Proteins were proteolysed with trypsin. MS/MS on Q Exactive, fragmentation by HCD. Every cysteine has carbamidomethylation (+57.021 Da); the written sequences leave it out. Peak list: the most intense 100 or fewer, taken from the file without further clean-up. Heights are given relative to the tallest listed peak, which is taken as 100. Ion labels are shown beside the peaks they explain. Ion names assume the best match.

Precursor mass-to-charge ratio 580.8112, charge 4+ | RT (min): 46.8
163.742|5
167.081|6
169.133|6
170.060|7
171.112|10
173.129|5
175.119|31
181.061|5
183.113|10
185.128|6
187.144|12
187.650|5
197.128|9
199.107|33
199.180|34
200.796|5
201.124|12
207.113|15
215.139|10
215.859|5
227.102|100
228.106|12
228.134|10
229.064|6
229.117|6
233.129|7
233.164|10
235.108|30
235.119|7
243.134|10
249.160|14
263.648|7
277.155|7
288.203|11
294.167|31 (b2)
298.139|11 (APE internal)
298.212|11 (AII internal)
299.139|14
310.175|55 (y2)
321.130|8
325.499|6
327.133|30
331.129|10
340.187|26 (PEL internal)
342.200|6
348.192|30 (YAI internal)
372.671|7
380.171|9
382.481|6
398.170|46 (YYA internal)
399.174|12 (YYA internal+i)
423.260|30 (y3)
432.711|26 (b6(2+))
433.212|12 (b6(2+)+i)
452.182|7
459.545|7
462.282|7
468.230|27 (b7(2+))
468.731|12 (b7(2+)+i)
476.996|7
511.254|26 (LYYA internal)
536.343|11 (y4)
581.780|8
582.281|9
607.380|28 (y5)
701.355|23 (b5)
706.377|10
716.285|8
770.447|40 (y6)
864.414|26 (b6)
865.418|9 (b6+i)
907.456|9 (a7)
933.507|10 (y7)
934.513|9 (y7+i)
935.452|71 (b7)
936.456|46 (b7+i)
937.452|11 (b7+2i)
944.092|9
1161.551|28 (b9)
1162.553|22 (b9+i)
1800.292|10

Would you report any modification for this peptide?
None.

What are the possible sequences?
RHPYFYAPELLYYAIIYK 0.99